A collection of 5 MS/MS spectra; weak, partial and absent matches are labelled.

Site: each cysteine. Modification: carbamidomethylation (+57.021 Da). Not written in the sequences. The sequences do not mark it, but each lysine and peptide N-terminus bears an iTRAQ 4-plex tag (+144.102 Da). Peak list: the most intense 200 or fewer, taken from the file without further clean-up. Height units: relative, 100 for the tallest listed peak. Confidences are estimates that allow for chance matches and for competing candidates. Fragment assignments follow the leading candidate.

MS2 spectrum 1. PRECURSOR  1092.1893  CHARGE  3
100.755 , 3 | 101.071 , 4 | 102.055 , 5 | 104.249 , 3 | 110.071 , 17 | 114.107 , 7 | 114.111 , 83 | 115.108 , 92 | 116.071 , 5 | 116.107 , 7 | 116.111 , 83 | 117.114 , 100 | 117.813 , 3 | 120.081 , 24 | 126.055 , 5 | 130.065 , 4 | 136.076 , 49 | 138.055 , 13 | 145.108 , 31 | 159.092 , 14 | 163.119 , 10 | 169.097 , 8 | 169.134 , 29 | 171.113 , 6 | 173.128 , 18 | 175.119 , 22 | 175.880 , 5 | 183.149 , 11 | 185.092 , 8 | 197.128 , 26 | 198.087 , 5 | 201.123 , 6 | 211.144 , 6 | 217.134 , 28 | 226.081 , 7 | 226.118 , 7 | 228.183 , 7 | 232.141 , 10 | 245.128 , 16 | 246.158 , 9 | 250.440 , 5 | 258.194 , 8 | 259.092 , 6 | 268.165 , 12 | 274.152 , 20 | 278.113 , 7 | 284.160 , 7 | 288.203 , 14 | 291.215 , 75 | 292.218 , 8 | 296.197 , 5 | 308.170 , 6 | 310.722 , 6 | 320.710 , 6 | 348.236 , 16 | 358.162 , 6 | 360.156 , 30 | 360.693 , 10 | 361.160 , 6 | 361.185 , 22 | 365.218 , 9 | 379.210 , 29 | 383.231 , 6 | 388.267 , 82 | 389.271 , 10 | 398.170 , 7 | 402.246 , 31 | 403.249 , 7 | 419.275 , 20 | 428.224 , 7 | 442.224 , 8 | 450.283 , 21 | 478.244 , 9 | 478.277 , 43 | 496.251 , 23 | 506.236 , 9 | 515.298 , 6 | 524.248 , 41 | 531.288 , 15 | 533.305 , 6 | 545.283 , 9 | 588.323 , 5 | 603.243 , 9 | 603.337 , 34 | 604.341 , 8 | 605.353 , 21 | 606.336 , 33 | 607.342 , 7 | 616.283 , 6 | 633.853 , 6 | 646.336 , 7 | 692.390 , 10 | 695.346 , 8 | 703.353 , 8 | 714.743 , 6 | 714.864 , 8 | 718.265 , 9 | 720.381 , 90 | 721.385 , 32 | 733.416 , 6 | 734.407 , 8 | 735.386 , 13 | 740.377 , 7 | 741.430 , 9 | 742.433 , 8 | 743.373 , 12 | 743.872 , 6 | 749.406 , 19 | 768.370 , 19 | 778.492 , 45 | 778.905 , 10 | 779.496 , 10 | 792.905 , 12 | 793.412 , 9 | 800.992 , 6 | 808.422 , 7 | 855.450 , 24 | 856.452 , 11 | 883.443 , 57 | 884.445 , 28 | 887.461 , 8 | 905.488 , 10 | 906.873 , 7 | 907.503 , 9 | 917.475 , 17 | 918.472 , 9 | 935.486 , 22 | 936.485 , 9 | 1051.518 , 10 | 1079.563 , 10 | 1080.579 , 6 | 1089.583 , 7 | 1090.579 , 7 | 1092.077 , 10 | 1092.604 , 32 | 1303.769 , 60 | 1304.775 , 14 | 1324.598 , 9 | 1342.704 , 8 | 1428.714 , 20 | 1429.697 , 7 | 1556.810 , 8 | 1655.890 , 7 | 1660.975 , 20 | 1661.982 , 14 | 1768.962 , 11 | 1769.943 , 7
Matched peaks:
- y1, 291.215
- y2, 419.275
- y3, 605.353
- y5, 733.416
- y6, 935.486
- b1, 232.141
- b2, 379.210
- b3, 478.277
- b4, 606.336
- b5, 720.381
- b6, 883.443
- b8, 1079.563
- y2-NH3, 402.246
- b4-H2O, 588.323
- b5-NH3, 703.353
- a3, 450.283
- a5, 692.390
- a6, 855.450
- internal PVV, 296.197
- internal IED, 358.162
- internal DPF, 360.156
- internal PVVS, 383.231
- internal PFDQD, 603.243
- internal PFDQDD, 718.265
- immonium Q, 101.071
- immonium E, 102.055
- immonium F, 120.081
- immonium Y, 136.076
- immonium W, 159.092
- tag ion, 145.108
- reporter ion, 114.107
- reporter ion, 114.111
- reporter ion, 115.108
- reporter ion, 116.107
- reporter ion, 116.111
- reporter ion, 117.114
- y1 M+1, 292.218
- internal DPF M+1, 361.160
- y2-NH3 M+1, 403.249
- b4 M+1, 607.342
- b5 M+1, 721.385
- a6 M+1, 856.452
- b6 M+1, 884.445
- y6 M+1, 936.485
Rank 1: SFVQNYPVVSIEDPFDQDDW(ox)GAWQK - less likely, 20%; or SFVQNYPVVSIEDPFDQDDWGAW(ox)QK - less likely, 20%; or anything else - about even, 60%

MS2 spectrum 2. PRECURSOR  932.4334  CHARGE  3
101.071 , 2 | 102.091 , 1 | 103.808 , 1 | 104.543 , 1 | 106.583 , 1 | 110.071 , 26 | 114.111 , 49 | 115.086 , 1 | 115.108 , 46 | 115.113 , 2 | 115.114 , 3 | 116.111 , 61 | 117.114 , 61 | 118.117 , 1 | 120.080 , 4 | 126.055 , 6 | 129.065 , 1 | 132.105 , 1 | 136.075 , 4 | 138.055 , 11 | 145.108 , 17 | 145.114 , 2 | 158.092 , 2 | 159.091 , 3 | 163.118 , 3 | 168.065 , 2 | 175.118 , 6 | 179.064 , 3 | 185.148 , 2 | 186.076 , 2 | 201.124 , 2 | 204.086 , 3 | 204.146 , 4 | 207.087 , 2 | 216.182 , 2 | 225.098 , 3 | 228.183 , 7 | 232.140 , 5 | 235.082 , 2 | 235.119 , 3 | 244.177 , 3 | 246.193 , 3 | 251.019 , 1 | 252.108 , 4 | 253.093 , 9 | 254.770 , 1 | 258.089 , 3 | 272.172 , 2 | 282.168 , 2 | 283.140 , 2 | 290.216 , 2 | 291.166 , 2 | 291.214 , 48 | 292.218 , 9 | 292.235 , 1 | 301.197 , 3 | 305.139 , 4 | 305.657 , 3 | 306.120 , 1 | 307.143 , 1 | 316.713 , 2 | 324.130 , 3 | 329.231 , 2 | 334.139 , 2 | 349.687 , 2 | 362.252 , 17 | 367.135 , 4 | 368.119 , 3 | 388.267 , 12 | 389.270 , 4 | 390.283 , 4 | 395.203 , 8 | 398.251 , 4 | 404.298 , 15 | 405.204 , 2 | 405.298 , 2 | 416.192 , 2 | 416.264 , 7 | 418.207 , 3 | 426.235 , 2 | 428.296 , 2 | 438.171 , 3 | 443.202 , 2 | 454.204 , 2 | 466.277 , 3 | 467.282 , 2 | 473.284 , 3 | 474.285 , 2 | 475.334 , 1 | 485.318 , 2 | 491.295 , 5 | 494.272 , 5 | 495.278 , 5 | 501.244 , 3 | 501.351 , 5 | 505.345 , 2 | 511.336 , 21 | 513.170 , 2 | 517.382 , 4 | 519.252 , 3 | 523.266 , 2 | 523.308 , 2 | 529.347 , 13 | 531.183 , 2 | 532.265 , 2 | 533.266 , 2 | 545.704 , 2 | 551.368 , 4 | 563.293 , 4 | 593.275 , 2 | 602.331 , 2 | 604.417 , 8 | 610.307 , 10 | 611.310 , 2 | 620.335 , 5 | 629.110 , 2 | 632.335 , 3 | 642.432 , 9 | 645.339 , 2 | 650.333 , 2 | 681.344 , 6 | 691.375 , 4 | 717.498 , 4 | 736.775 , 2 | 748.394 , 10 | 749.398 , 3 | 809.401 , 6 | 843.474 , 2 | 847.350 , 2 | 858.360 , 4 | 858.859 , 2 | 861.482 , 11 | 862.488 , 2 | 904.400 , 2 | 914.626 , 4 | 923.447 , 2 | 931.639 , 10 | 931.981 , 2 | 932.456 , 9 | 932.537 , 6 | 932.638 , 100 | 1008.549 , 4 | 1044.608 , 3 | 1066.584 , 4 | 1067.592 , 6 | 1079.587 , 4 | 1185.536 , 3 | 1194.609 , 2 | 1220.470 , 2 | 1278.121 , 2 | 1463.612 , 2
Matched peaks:
- y1, 291.214
- y2, 362.252
- y3, 491.295
- y4, 620.335
- y5, 691.375
- y6, 748.394
- y7, 861.482
- y8, 1008.549
- y9, 1079.587
- y10, 1194.609
- b1, 244.177
- b4, 610.307
- b4^2, 305.657
- b5, 681.344
- b6, 809.401
- b6^2, 405.204
- b7, 923.447
- b9, 1185.536
- b9^2, 593.275
- b13^2, 858.360
- y3-H2O, 473.284
- y4-H2O, 602.331
- y7-H2O, 843.474
- a1, 216.182
- internal HDA, 324.130
- internal DAF, 334.139
- internal HND, 367.135
- internal DHD, 368.119
- internal HNDA, 438.171
- internal DYDH, 531.183
- immonium Q, 101.071
- immonium H, 110.071
- immonium F, 120.080
- immonium Y, 136.075
- tag ion, 145.108
- reporter ion, 114.111
- reporter ion, 115.108
- reporter ion, 115.113
- reporter ion, 115.114
- reporter ion, 116.111
- reporter ion, 117.114
- reporter ion M+1, 118.117
- y1 M+1, 292.218
- y3-H2O M+1, 474.285
- b4 M+1, 611.310
- y6 M+1, 749.398
- b13^2 M+1, 858.859
- y7 M+1, 862.488
Rank 1: VHNDAQNFDYDHDAFLGAEEAK selected as M+1 - almost certain, 99%
Share of listed intensity explained: 50% | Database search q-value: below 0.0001 | Protein: Calumenin (Calu, O35887) | Position in protein: 38-59

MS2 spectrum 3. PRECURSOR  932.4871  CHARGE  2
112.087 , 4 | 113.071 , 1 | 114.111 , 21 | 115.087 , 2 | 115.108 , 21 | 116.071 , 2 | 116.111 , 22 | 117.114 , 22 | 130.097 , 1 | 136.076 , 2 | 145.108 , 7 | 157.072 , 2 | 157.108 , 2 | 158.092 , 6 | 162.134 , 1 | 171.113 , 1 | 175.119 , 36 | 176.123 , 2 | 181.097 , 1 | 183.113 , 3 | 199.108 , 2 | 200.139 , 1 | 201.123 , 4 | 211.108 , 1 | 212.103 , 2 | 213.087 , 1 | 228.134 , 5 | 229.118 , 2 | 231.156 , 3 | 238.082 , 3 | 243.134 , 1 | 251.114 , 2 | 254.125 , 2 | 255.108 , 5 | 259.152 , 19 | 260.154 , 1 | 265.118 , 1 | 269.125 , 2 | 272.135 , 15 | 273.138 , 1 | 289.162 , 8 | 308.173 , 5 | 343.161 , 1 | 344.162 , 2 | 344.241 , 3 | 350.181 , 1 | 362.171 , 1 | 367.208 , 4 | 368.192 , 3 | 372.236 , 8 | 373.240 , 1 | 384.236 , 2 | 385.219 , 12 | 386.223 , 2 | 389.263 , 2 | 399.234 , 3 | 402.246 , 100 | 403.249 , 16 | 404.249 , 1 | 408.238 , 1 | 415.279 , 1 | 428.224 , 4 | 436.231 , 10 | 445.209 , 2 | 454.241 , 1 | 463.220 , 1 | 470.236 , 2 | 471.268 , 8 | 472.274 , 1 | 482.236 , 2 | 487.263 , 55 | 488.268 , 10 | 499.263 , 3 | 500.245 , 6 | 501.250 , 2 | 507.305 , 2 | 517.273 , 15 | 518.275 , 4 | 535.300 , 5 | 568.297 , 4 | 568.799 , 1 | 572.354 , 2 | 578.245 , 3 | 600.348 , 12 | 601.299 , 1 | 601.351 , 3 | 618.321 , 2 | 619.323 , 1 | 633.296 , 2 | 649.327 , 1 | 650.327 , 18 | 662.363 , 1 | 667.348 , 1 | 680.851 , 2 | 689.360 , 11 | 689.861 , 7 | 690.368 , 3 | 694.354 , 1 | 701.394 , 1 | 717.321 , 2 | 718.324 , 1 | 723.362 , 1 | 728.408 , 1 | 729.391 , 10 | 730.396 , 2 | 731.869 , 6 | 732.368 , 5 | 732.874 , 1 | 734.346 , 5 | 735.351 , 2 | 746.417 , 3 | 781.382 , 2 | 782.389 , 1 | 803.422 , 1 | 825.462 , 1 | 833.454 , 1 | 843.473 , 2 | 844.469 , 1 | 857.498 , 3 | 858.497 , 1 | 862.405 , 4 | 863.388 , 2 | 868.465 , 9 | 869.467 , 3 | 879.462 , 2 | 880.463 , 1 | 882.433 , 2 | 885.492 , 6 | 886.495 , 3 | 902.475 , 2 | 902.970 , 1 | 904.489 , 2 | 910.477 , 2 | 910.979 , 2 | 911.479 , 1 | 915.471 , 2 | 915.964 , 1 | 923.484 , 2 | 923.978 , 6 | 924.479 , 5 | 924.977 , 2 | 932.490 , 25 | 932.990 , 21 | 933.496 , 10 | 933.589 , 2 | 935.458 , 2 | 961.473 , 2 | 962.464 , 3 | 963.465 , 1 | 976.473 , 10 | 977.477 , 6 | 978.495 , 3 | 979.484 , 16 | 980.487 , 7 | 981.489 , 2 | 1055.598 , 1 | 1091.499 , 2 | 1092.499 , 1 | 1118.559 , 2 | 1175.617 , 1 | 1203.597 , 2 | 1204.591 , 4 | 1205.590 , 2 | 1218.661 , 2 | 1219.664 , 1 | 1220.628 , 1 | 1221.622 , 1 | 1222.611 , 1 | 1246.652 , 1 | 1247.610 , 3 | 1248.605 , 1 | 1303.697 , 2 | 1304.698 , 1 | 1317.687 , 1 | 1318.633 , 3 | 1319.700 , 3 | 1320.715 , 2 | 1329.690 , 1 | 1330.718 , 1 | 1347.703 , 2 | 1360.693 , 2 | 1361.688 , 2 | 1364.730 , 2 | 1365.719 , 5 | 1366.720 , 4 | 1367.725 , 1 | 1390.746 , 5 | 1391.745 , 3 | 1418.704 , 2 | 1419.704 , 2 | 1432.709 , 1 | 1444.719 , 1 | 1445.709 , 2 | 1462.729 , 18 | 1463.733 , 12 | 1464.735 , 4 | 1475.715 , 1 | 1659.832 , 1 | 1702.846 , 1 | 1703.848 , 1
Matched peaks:
- y1, 175.119
- y2, 289.162
- y3, 402.246
- y4, 517.273
- y5, 618.321
- y6, 781.382
- y7, 882.433
- y8, 979.484
- y9^2, 568.297
- y11^2, 689.360
- y13^2, 803.422
- b1, 259.152
- b2, 372.236
- b3, 487.263
- b4, 600.348
- b5, 729.391
- b6, 885.492
- b9, 1246.652
- b10, 1347.703
- b11, 1462.729
- b11^2, 731.869
- y1-H2O, 157.108
- y1-NH3, 158.092
- y2-NH3, 272.135
- y3-H2O, 384.236
- y3-NH3, 385.219
- y4-H2O, 499.263
- y4-NH3, 500.245
- y5-NH3, 601.299
- y8-H2O, 961.473
- y8-NH3, 962.464
- y9-NH3, 1118.559
- y10-NH3, 1247.610
- y11-NH3, 1360.693
- y11-NH3^2, 680.851
- y12-NH3, 1475.715
- b3-NH3, 470.236
- b6-NH3, 868.465
- b10-H2O, 1329.690
- b11-H2O, 1444.719
- b11-NH3, 1445.709
- b11-NH3^2, 723.362
- a1, 231.156
- a2, 344.241
- a4, 572.354
- a5, 701.394
- a6, 857.498
- a9, 1218.661
- a10, 1319.700
- precursor-H2O^2, 923.484
- precursor-NH3^2, 923.978
- precursor^2, 932.490
- internal PT-CO, 171.113
- internal PT-H2O, 181.097
- internal PT, 199.108
- internal LN-CO, 200.139
- internal LD-CO, 201.123
- internal LN, 228.134
- internal LD, 229.118
- internal IE, 243.134
- internal TY, 265.118
- internal N(deam)LN, 343.161
- internal PTY-H2O, 344.162
- internal PTY, 362.171
- internal IER, 399.234
- internal PTYT, 463.220
- internal RPTY, 518.275
- internal PTYTN(deam), 578.245
- immonium R-NH3, 112.087
- immonium Y, 136.076
- tag ion, 145.108
- reporter ion, 114.111
- reporter ion, 115.108
- reporter ion, 116.111
- reporter ion, 117.114
- y1 M+1, 176.123
- b1 M+1, 260.154
- y2-NH3 M+1, 273.138
- b2 M+1, 373.240
- y3-NH3 M+1, 386.223
- y3 M+1, 403.249
- y3 M+2, 404.249
- b3 M+1, 488.268
- y4-NH3 M+1, 501.250
- y9^2 M+1, 568.799
- b4 M+1, 601.351
- y5 M+1, 619.323
- y11^2 M+1, 689.861
- y11^2 M+2, 690.368
- b5 M+1, 730.396
- b11^2 M+1, 732.368
- b11^2 M+2, 732.874
- y6 M+1, 782.389
- a6 M+1, 858.497
- b6-NH3 M+1, 869.467
- b6 M+1, 886.495
- precursor-NH3^2 M+1, 924.479
- precursor-NH3^2 M+2, 924.977
- precursor^2 M+1, 932.990
- precursor^2 M+2, 933.496
- y8-NH3 M+1, 963.465
- y8 M+1, 980.487
- y8 M+2, 981.489
- a9 M+1, 1219.664
- y10-NH3 M+1, 1248.605
- y11-NH3 M+1, 1361.688
- b11 M+1, 1463.733
- b11 M+2, 1464.735
Rank 1: NLDIERPTYTN(deam)LNR - almost certain, 99%
Share of listed intensity explained: 76% | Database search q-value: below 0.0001

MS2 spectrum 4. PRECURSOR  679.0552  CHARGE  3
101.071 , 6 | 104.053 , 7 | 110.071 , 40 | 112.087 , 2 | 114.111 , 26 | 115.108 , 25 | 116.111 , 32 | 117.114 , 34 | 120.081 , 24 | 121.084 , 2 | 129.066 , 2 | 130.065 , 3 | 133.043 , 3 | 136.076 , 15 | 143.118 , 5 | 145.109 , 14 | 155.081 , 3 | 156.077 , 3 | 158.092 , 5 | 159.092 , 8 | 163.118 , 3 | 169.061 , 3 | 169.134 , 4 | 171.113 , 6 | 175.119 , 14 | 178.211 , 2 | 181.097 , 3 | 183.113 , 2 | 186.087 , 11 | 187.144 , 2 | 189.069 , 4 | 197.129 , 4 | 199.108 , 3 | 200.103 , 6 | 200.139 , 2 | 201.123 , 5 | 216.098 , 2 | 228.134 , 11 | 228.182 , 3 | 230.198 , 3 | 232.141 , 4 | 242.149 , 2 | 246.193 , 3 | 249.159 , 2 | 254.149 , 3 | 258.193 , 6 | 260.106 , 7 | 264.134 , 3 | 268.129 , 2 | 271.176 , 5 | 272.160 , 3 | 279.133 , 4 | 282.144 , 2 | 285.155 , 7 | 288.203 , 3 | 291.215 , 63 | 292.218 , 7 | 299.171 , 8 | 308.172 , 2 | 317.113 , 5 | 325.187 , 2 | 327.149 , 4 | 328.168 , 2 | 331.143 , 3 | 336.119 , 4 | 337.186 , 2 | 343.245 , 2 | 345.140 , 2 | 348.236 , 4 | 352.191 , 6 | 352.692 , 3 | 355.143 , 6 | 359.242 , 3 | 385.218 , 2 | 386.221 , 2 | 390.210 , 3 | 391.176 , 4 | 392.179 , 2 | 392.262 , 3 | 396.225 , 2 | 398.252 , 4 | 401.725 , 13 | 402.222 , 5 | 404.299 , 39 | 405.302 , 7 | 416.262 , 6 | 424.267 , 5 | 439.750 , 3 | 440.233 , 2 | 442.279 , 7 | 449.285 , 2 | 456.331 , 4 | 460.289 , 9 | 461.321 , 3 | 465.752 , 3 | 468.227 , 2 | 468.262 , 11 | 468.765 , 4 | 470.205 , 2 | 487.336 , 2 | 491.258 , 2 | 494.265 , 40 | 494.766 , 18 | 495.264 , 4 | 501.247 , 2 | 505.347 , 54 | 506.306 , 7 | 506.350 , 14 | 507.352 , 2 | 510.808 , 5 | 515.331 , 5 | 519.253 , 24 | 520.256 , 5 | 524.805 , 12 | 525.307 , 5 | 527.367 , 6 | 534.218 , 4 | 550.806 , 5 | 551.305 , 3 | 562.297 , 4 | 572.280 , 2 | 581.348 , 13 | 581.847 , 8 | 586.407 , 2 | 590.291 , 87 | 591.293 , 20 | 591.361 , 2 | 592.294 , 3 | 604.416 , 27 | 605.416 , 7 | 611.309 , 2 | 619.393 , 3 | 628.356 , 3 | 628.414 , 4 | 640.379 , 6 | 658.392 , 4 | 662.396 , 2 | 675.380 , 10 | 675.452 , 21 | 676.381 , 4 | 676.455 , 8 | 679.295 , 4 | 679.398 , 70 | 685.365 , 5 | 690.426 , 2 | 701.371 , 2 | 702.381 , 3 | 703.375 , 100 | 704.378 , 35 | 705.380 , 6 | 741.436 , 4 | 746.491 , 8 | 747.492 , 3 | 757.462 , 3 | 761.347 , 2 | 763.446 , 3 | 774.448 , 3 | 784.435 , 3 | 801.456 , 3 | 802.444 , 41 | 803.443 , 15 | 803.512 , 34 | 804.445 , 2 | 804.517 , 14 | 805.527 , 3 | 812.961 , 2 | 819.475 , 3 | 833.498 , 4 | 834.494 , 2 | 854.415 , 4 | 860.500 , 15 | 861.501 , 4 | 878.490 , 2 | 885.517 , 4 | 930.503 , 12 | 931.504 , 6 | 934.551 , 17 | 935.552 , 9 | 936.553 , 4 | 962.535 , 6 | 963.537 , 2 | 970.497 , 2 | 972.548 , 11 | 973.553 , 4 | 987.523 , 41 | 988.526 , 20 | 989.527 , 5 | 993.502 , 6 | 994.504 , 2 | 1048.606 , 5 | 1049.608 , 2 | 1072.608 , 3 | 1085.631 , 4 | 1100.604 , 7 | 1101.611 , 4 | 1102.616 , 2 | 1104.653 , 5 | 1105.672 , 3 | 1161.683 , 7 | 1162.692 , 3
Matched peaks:
- y1, 291.215
- y2, 404.299
- y3, 505.347
- y4, 604.416
- y5, 675.452
- y6, 746.491
- y7, 803.512
- y8, 934.551
- y10, 1104.653
- b1, 232.141
- b3, 390.210
- b4, 519.253
- b5, 590.291
- b6, 703.375
- b7, 802.444
- b8, 930.503
- b9, 987.523
- b10, 1100.604
- y3-H2O, 487.336
- y4-H2O, 586.407
- b4-H2O, 501.247
- b5-H2O, 572.280
- b6-H2O, 685.365
- b7-H2O, 784.435
- b9-NH3, 970.497
- a4, 491.258
- a5, 562.297
- a6, 675.380
- a7, 774.448
- a10, 1072.608
- internal GA, 129.066
- internal GL-CO, 143.118
- internal QG-CO, 158.092
- internal GL, 171.113
- internal VT-H2O, 183.113
- internal QG, 186.087
- internal MG, 189.069
- internal GAA, 200.103
- internal VQ-CO, 200.139
- internal VT, 201.123
- internal VQ, 228.134
- internal AAV, 242.149
- internal AVT-H2O, 254.149
- internal MGA, 260.106
- internal AVT, 272.160
- internal VQG, 285.155
- internal QGL, 299.171
- internal MGAA, 331.143
- immonium Q, 101.071
- immonium M, 104.053
- tag ion, 145.109
- reporter ion, 114.111
- reporter ion, 115.108
- reporter ion, 116.111
- reporter ion, 117.114
- y1 M+1, 292.218
- y2 M+1, 405.302
- y3 M+1, 506.350
- y3 M+2, 507.352
- b4 M+1, 520.256
- b5 M+1, 591.293
- b5 M+2, 592.294
- y4 M+1, 605.416
- a6 M+1, 676.381
- y5 M+1, 676.455
- b6 M+1, 704.378
- b6 M+2, 705.380
- y6 M+1, 747.492
- b7 M+1, 803.443
- b7 M+2, 804.445
- y7 M+1, 804.517
- y7 M+2, 805.527
- b8 M+1, 931.504
- y8 M+1, 935.552
- y8 M+2, 936.553
- b9 M+1, 988.526
- b9 M+2, 989.527
- b10 M+1, 1101.611
- b10 M+2, 1102.616
Rank 1: STGEALVQGLMGAAVTLK selected as M+1 - almost certain, 99%
Share of listed intensity explained: 61% | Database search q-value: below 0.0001 | Protein: Ubiquinone biosynthesis protein COQ9, mitochondrial (Coq9, Q8K1Z0) | Position in protein: 287-304

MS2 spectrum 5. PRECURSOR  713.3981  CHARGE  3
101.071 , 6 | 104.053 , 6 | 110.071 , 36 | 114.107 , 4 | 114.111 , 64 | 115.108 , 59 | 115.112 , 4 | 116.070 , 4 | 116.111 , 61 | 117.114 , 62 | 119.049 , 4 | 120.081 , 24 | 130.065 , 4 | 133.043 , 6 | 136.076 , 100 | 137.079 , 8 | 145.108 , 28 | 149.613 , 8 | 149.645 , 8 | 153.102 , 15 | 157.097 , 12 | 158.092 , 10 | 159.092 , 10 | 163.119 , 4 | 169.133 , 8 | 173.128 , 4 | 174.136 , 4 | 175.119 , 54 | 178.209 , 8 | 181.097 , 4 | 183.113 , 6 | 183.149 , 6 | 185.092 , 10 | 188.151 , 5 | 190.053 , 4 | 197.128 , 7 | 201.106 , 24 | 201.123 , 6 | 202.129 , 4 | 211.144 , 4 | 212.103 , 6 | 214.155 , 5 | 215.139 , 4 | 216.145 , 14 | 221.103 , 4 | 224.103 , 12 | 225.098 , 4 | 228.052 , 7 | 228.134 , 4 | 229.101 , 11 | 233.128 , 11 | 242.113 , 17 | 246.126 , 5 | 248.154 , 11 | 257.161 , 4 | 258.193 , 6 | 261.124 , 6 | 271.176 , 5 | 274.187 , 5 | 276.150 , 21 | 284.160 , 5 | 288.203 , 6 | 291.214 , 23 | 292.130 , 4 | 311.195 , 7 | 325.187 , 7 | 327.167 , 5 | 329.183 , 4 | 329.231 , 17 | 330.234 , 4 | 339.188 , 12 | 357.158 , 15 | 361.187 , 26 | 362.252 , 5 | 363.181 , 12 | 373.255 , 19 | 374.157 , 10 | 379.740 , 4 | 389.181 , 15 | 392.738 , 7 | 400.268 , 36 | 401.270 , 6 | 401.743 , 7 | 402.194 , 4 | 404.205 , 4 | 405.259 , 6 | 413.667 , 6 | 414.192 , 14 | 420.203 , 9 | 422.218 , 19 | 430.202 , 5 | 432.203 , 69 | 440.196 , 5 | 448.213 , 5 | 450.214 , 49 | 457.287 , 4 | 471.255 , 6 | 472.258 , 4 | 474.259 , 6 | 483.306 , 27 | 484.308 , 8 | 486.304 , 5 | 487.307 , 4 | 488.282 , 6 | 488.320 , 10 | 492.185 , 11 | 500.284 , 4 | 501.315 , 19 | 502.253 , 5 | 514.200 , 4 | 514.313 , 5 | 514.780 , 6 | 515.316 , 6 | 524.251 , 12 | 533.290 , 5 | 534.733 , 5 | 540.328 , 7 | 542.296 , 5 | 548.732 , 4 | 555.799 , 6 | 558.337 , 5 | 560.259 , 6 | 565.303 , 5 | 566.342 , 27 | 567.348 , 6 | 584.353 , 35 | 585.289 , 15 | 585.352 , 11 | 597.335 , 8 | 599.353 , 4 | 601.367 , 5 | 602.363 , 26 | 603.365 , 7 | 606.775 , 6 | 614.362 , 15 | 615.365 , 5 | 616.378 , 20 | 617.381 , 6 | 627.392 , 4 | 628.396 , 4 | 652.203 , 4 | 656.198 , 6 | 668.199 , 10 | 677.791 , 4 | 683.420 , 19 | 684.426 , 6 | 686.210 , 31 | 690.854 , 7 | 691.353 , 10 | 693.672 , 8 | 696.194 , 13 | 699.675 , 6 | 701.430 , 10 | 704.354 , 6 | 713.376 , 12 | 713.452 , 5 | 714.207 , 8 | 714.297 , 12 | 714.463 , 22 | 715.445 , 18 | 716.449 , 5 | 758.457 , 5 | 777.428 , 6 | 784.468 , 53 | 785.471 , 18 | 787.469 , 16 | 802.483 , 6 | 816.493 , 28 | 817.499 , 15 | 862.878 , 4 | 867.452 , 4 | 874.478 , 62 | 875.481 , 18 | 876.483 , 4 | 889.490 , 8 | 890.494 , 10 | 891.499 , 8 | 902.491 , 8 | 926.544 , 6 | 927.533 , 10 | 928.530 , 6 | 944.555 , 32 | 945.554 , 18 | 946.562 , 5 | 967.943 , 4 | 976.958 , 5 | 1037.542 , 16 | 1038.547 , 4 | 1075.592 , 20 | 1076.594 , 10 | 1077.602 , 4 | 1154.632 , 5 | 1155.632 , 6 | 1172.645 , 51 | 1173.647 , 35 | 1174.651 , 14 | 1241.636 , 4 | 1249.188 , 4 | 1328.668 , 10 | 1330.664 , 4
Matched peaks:
- y1, 175.119
- y2, 288.203
- y4, 488.320
- y5, 616.378
- y6, 715.445
- y7, 816.493
- y8, 944.555
- y9, 1075.592
- y10, 1172.645
- b1, 216.145
- b2, 329.231
- b3, 400.268
- b4, 501.315
- b5, 602.363
- b6, 701.430
- b7, 802.483
- y1-NH3, 158.092
- y2-NH3, 271.176
- y5-NH3, 599.353
- y8-H2O, 926.544
- y8-NH3, 927.533
- y10-H2O, 1154.632
- b4-H2O, 483.306
- b5-H2O, 584.353
- b6-H2O, 683.420
- b7-H2O, 784.468
- a1, 188.151
- internal QTV, 329.183
- internal PMQ, 357.158
- immonium Q, 101.071
- immonium M, 104.053
- immonium Y, 136.076
- tag ion, 145.108
- reporter ion, 114.107
- reporter ion, 114.111
- reporter ion, 115.108
- reporter ion, 115.112
- reporter ion, 116.111
- reporter ion, 117.114
- immonium Y M+1, 137.079
- b2 M+1, 330.234
- b3 M+1, 401.270
- b4-H2O M+1, 484.308
- b5-H2O M+1, 585.352
- b5 M+1, 603.365
- y5 M+1, 617.381
- b6-H2O M+1, 684.426
- y6 M+1, 716.449
- b7-H2O M+1, 785.471
- y7 M+1, 817.499
- y8-NH3 M+1, 928.530
- y8 M+1, 945.554
- y8 M+2, 946.562
- y9 M+1, 1076.594
- y9 M+2, 1077.602
- y10-H2O M+1, 1155.632
- y10 M+1, 1173.647
- y10 M+2, 1174.651
Rank 1: AIATTVTYPMQTVQSILR selected as M+1 - almost certain, 99%
Share of listed intensity explained: 46% | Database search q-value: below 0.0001 | Protein: Peroxisomal membrane protein PMP34 (Slc25a17, O70579) | Position in protein: 214-231

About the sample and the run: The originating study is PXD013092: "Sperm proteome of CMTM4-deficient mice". The sample was sourced from Mus musculus. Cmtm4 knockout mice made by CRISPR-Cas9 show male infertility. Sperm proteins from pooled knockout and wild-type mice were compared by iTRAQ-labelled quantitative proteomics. Experimental condition: material: sperm; itraq mix: Cmtm4 knockout and wild type. Digestion was done with trypsin. Which instrument? Q Exactive.